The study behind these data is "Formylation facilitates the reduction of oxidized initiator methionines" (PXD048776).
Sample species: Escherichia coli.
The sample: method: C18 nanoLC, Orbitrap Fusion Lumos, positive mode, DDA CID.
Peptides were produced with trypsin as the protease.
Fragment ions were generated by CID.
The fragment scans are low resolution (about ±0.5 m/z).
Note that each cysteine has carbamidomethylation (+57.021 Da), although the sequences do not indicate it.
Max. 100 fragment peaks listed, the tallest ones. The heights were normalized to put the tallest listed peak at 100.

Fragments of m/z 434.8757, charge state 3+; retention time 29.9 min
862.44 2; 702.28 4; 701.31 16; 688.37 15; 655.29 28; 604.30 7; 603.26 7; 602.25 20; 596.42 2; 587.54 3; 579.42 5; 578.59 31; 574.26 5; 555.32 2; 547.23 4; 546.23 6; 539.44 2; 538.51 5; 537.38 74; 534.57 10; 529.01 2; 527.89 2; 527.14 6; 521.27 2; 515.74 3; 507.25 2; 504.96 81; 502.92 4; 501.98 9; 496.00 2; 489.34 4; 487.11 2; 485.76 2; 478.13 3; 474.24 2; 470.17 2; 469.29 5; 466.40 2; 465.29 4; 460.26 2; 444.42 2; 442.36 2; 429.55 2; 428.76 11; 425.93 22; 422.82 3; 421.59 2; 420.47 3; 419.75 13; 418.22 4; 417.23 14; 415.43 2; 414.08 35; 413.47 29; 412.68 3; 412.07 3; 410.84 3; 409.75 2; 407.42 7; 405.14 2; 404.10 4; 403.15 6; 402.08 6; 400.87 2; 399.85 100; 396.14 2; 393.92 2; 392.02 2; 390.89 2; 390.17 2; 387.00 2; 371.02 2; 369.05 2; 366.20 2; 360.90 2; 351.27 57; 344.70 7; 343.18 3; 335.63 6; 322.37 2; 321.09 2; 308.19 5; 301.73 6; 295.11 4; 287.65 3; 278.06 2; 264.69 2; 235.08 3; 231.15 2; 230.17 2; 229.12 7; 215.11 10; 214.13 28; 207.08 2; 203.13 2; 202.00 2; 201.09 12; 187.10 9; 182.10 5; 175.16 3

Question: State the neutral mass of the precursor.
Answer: Applying (m/z − 1.00728) × 3 yields 1301.605 Da.

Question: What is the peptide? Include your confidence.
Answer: FM(ox)AVHPDVQDK
Confidence: 0.99

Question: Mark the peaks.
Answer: b2 = 295.11, y6^2 = 351.27, b3 = 366.20, y7^2 = 419.75, b4 = 465.29, y4 = 489.34, y9^2 = 504.96, y10^2 or b10^2 = 578.59, b5 = 602.25, b5 iso1 = 603.26, y5 = 604.30, y6 = 701.31, y6 iso1 = 702.28

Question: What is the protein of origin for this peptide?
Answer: Probable acyltransferase FabY (fabY, P0ADQ4), residues 89 to 99 (other genes whose proteins hold it: 1).

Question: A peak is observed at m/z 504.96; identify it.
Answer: The peak at m/z 504.96 is assigned to y9^2, which represents the last 9 residues (AVHPDVQDK), charge 2+.

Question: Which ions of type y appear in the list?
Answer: y4, y5, y6, y7 and y9.

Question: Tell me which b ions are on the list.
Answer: b2, b3, b4 and b5.